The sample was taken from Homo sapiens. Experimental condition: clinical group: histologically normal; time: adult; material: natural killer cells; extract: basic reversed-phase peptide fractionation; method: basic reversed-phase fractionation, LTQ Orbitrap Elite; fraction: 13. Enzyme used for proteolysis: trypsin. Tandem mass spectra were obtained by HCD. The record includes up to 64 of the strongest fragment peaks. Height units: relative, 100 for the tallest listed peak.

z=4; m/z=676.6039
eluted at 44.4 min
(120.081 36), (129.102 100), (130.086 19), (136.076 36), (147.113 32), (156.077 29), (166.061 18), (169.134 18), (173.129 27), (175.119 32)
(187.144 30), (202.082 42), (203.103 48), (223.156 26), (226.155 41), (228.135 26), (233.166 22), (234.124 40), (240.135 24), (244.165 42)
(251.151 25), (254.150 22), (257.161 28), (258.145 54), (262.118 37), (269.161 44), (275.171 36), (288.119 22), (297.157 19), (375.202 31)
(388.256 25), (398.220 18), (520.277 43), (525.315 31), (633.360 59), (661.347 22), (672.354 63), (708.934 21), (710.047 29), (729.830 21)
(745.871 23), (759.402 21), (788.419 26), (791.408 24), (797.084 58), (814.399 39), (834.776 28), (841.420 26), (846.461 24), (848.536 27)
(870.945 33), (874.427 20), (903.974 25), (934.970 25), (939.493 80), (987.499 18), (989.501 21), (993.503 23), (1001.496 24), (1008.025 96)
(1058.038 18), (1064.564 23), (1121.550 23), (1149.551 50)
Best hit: [+43.0058]-GTINFLHADC[+57.0215]DKFRHPLLHIQK
Est. probability: 99%
Other candidates: none in contention
Modified residues: carbamylation on the N-terminus and carbamidomethylation on C10; Cleavages seen: 13 of 21; Protein's organism: Homo sapiens; Order taken from the database: G1-T2, N4-F5, C10-D11, K12-H15, P16-L18
Peak assignments: 120.081 imm. F, 129.102 y1-H2O, 130.086 y1-NH3, 147.113 y1, 202.082 b2, 257.161 y2-H2O, 258.145 y2-NH3, 275.171 y2, 297.157 b3-H2O, 375.202 internal INF, 388.256 y3, 398.220 internal FLH, 525.315 y4, 672.354 y16^3, 708.934 y11^2, 710.047 y17^3, 797.084 y19^3, 834.776 y20^3, 846.461 y13^2, 848.536 y7, 903.974 y14^2, 939.493 y15^2, 1008.025 y16^2, 1064.564 y17^2